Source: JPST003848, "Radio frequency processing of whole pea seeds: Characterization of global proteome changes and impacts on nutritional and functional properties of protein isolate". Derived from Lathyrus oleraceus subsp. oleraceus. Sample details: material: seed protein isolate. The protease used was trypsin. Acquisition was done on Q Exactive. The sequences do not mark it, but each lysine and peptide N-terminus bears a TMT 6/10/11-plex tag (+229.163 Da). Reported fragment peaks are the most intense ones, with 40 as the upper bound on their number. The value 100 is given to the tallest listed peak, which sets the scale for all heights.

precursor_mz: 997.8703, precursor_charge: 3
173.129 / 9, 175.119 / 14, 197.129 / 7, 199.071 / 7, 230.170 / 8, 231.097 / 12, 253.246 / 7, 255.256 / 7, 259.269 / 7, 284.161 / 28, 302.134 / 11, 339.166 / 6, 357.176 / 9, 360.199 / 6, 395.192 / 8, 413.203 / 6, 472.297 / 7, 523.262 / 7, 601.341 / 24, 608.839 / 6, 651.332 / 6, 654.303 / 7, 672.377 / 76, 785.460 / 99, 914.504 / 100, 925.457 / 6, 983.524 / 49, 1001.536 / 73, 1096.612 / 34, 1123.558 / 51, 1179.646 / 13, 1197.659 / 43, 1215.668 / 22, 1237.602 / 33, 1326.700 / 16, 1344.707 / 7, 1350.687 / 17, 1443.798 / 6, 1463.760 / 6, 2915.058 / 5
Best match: LEEAIESLTEAIILNPTSAIMYANR
Confidence: 99%
Other possibilities: n/a
Mods: only the fixed ones; Elemental formula: C129[13C]4H220N31[15N]O43S; Theoretical neutral mass: 2990.5837 Da; Precursor error: +1.8 ppm; Share of listed intensity explained: 85%; Bonds covered: 17 of 24; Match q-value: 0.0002; Source protein: STI1 domain-containing protein (KIW84_042089, A0A9D4XES0); Position in protein: 130-154; Measured neutral mass: 2990.589 Da
Interpreted peaks: 914.504 = b6, 785.460 = b5, 672.377 = b4, 1001.536 = b7, 1123.558 = y10, 983.524 = b7-H2O, 1197.659 = b9-H2O, 1096.612 = b8-H2O, 1237.602 = y11, 601.341 = b3, 1215.668 = b9, 1350.687 = y12, 1326.700 = b10-H2O, 175.119 = y1, 231.097 = internal TE, 302.134 = internal TEA, 357.176 = internal PTSA, 230.170 = cleaved tag, 1344.707 = b10, 472.297 = b2, 654.303 = y5, 523.262 = y4, 1463.760 = y13, 360.199 = y3, 925.457 = y8